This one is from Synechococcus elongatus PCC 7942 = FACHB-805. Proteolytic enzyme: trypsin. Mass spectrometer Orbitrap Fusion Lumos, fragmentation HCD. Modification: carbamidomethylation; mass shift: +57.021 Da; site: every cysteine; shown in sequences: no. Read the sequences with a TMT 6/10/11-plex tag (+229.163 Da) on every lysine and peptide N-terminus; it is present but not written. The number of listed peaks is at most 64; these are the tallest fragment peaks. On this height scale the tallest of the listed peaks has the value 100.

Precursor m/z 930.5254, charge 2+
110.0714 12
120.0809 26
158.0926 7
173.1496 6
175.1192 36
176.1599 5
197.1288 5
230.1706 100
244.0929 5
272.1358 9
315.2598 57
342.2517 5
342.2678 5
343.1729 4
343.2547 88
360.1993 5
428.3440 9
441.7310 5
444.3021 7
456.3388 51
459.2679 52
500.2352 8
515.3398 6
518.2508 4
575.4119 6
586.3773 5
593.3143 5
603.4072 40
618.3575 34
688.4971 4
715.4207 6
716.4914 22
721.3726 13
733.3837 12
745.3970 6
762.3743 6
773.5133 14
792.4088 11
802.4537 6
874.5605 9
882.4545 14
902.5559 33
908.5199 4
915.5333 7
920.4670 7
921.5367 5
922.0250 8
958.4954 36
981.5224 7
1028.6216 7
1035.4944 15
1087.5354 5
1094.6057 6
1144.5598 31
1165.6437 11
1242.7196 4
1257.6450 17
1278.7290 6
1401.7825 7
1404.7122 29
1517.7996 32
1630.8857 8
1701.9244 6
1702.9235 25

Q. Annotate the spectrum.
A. y1 (175.1192), y3 (360.1993), y4 (459.2679), y7 (762.3743), y9 (958.4954), y10 (1087.5354), y11 (1144.5598), y12 (1257.6450), y13 (1404.7122), y14 (1517.7996), b1 (343.2547), b2 (456.3388), b3 (603.4072), b4 (716.4914), b5 (773.5133), b6 (902.5559), b11 (1401.7825), y1-NH3 (158.0926), y2-NH3 (272.1358), y3-NH3 (343.1729), a1 (315.2598), a2 (428.3440), a3 (575.4119), a4 (688.4971), a6 (874.5605), internal PV (197.1288), internal PVTSD (500.2352), immonium F (120.0809), intact tag (230.1706)

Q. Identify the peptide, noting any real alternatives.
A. IIFLGEPVTSDVANR
Match confidence: 99%

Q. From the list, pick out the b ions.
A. b1, b2, b3, b4, b5, b6 and b11.

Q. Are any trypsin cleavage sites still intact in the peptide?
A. No missed sites.